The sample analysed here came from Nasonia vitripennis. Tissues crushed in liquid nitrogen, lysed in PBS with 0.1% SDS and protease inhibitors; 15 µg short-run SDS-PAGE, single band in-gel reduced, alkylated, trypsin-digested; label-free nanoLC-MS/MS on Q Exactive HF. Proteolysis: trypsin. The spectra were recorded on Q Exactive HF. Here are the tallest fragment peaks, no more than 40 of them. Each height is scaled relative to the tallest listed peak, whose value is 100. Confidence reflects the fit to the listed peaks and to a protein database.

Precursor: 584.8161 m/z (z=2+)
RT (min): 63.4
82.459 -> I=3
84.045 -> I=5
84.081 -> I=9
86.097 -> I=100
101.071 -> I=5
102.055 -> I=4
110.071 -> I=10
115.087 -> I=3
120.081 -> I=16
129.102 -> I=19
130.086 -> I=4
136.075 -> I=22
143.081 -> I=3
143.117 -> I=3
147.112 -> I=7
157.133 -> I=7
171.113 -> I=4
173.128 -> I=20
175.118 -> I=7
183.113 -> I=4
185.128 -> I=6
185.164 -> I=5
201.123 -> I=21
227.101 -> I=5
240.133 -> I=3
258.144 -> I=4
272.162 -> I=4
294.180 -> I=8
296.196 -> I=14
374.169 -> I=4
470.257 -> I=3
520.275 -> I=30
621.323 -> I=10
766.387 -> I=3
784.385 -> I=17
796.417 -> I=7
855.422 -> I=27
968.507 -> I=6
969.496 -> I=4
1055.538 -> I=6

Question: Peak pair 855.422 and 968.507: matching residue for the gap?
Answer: Between the peaks lies a gap of 113.085, matching leucine or isoleucine (L/I), for which the residue mass is 113.084.

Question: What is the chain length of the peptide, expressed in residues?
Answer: Residue count: 10.

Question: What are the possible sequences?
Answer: LSIAYTPEFK
P(correct): 99%

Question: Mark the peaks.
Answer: 147.11 is y1+ | 294.18 is y2+ | 520.28 is y4+ | 621.32 is y5+ | 784.39 is y6+ | 855.42 is y7+ | 968.51 is y8+ | 1055.54 is y9+ | 201.12 is b2+ | 129.10 is y1-H2O+ | 130.09 is y1-NH3+ | 183.11 is b2-H2O+ | 296.20 is b3-H2O+ | 173.13 is a2+ | 157.13 is internal IA-CO | 185.13 is internal IA | 227.10 is internal PE | 272.16 is internal SIA | 374.17 is internal PEF | 84.05 is Imm-E-H2O | 84.08 is Imm-K-NH3 | 86.10 is Imm-L/I | 102.06 is Imm-E | 120.08 is Imm-F | 136.08 is Imm-Y

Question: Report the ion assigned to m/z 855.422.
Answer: It is y7+ at m/z 855.422: the last 7 residues (AYTPEFK), charge 1+.

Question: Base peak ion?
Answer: Peak m/z 86.097 -> Imm-L/I: the immonium ion of leucine or isoleucine.

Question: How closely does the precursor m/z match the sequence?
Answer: Calculated m/z 584.8161 implies an error of +0.1 ppm.